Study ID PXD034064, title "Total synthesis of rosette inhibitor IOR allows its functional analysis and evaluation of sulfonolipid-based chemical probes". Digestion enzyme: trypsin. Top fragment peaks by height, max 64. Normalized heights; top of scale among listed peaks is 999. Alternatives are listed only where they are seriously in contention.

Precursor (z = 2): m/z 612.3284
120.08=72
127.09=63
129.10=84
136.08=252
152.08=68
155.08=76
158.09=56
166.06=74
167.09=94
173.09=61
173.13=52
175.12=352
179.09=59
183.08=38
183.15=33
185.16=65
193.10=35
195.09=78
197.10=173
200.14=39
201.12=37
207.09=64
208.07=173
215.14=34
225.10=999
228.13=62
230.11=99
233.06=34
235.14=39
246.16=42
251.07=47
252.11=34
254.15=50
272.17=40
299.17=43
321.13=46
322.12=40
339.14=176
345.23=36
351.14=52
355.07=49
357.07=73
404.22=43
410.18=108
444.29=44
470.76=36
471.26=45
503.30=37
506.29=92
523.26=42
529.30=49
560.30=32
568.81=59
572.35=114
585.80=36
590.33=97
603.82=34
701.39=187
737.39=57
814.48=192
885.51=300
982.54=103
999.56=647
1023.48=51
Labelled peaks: y1+ 175.12; y2+ 246.16; y3+ 345.23; y4+ 444.29; y5+ 572.35; y6+ 701.39; y7+ 814.48; y8+ 885.51; y9+ 999.56; y10++ 568.81; b2+ 225.10; b3+ 339.14; b4+ 410.18; b5+ 523.26; y1-NH3+ 158.09; y9-NH3+ 982.54; y10-NH3++ 560.30; b2-H2O+ 207.09; b3-H2O+ 321.13; b3-NH3+ 322.12; a2+ 197.10; p-NH3++ 603.82; int. QV-CO 200.14; int. QV 228.13; int. HN 252.11; int. NAL 299.17
Plausible peptides:
1. SHNALEQVVAR	secure
Modified residues: none; Molecular formula: C51H86N18O17; Share of listed intensity explained: 62%; Backbone bonds with an ion: 10 of 10; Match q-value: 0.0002; Protein: glutamine--fructose-6-phosphate transaminase (isomerizing) (PTSG_04045, F2U7M1); Location: 486-496; Species: Salpingoeca rosetta
Likely interfering peptide: EADGNFSVTQR, 2+, precursor 612.29. Ions: y3+ 404.22; y4+ 503.30; y5+ 590.33; y6+ 737.39; y9+ 1023.48